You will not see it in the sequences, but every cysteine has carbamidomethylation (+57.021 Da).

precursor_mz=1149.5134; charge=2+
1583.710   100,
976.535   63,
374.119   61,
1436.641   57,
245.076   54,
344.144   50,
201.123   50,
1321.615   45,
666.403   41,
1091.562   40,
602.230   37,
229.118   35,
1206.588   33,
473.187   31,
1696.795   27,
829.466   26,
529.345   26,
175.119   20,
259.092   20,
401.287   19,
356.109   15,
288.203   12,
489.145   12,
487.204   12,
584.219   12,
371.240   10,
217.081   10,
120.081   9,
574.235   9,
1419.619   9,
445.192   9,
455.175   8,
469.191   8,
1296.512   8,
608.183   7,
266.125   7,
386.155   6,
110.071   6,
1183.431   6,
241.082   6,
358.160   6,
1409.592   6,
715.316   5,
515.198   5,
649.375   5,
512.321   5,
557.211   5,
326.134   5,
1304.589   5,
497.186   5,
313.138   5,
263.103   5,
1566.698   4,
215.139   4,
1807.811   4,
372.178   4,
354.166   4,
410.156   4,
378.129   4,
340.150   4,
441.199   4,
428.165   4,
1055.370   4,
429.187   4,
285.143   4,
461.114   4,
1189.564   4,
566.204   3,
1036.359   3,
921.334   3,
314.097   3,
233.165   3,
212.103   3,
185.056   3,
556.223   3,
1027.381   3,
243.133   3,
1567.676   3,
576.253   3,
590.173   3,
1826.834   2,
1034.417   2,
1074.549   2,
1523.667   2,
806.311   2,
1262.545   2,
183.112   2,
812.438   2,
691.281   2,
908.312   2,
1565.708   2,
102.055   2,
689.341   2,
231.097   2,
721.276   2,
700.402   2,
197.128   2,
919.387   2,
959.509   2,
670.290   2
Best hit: DLDEEIFDDDDFYHQLLR, probability 99%
Mods: none; Chemical formula: C102H144N24O37; Error: -0.1 ppm; Explained intensity: 86%; Cleavages seen: 16 of 17
Peak labels: 175.119 is y1; 288.203 is y2; 401.287 is y3; 529.345 is y4; 666.403 is y5; 829.466 is y6; 976.535 is y7; 1091.562 is y8; 1206.588 is y9; 1321.615 is y10; 1436.641 is y11; 1583.710 is y12; 1696.795 is y13; 229.118 is b2; 344.144 is b3; 473.187 is b4; 602.230 is b5; 715.316 is b6; 512.321 is y4-NH3; 649.375 is y5-NH3; 812.438 is y6-NH3; 959.509 is y7-NH3; 1189.564 is y9-NH3; 1304.589 is y10-NH3; 1419.619 is y11-NH3; 1565.708 is y12-H2O; 1807.811 is y14-H2O; 326.134 is b3-H2O; 455.175 is b4-H2O; 584.219 is b5-H2O; 201.123 is a2; 445.192 is a4; 574.235 is a5; 215.139 is internal EI-CO; 217.081 is internal DE-CO; 231.097 is internal EE-CO; 241.082 is internal EE-H2O; 243.133 is internal EI; 245.076 is internal DE; 259.092 is internal EE; 263.103 is internal FD; 266.125 is internal HQ; 340.150 is internal LDE-H2O; 354.166 is internal EEI-H2O; 356.109 is internal DEE-H2O; 358.160 is internal LDE; 372.178 is internal EEI; 374.119 is internal DEE; 378.129 is internal FDD; 429.187 is internal YHQ; 461.114 is internal DDDD; 487.204 is internal LDEE; 576.253 is internal FYHQ; 102.055 is Imm-E; 110.071 is Imm-H; 120.081 is Imm-F

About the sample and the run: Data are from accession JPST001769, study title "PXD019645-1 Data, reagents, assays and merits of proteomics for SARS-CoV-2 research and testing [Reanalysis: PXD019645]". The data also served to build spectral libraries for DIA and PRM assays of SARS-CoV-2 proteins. The proteins underwent trypsin digestion. Analysis was carried out on Orbitrap Fusion Lumos.